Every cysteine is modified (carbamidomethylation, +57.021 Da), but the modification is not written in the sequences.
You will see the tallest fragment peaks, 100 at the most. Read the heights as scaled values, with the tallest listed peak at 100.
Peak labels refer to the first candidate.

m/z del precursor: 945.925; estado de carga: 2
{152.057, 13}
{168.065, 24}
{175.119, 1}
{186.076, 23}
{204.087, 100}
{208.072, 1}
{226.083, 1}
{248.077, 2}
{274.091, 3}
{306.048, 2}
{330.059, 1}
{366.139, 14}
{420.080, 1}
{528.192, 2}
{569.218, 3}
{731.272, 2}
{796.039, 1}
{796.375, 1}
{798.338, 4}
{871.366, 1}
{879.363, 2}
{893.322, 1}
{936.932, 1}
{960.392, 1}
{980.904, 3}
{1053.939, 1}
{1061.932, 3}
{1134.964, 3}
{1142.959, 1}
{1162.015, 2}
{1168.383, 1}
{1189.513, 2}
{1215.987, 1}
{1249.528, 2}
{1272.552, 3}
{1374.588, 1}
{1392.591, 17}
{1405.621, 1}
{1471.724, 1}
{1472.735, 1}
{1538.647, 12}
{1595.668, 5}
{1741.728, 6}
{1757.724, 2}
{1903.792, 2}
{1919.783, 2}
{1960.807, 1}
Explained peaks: y14+ at 1249.528, y16+ at 1405.621, prec-H2O++ at 936.932
Sequences that fit:
1) GGAAGTAGVGETGSGDQAGGEGK, probability 60%

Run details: Protease used: trypsin. Tandem mass spectra were obtained by HCD.